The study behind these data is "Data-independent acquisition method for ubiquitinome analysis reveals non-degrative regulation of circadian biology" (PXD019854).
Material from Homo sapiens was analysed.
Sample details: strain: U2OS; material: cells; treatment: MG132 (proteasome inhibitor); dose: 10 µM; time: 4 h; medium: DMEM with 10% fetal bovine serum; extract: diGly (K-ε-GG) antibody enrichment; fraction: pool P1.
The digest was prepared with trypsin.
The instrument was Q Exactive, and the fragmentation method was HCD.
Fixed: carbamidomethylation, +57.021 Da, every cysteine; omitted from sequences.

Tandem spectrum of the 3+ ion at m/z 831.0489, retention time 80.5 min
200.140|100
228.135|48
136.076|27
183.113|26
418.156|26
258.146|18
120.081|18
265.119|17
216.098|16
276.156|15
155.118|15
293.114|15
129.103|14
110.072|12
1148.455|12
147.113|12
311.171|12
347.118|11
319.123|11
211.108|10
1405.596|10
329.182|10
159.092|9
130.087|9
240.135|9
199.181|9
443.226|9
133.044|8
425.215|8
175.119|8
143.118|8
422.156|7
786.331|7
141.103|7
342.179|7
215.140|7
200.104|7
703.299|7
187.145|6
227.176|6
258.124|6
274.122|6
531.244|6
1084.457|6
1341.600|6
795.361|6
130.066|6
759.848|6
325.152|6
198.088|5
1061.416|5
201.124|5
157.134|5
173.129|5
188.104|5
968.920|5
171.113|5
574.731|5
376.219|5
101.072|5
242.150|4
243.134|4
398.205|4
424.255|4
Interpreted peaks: y1 +K 147.113, y2 +E 276.156, y6 786.331, y9 +GAM(+15.99) 1061.416, y10 +S 1148.455, y10++ 574.731, y13 +GSI 1405.596, y13++ 703.299, y14++ +I 759.848, y15++ +A 795.361, b2 +NL 228.135, b3 +N 342.179, b4 +T 443.226, y1-H2O 129.103, y1-NH3 130.087, y2-H2O 258.146, y10-CH4SO 1084.457, y13-CH4SO 1341.600, b2-NH3 211.108, b3-NH3 325.152, b4-H2O 425.215, a2 200.140, internal-IG-CO 143.118, internal-IG 171.113, internal-SI-CO 173.129, internal-SI-H2O 183.113, internal-TL-CO 187.145, internal-NT-CO 188.104, internal-NT-H2O 198.088, internal-SI 201.124, internal-TL 215.140, internal-NT 216.098, internal-AIG 242.150, internal-WA 258.124, internal-LC 274.122, internal-LNT-H2O 311.171, internal-CW-CO 319.123, internal-LNT 329.182, internal-CW 347.118, internal-CWA 418.156, internal-LCWA 531.244, imm. H 110.072, imm. C(cam) 133.044, imm. W 159.092
Shortlist:
1. NLNTLCWAIGSISGAM(+15.99)HEEDEK (almost certain, 99%)
Modifications: oxidation on M16
Elemental formula: C104H163N29O38S2
Precursor error: +3.7 ppm
Intensity explained: 75%
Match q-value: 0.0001
Protein match: Exportin-1 (XPO1, O14980)
Protein positions: 493-514
Organism: Homo sapiens
Precursor neutral mass: 2490.125 Da
Order not shown by the fragments: N1-L2, L5-W7, G10-I12, G14-M16, H17-D20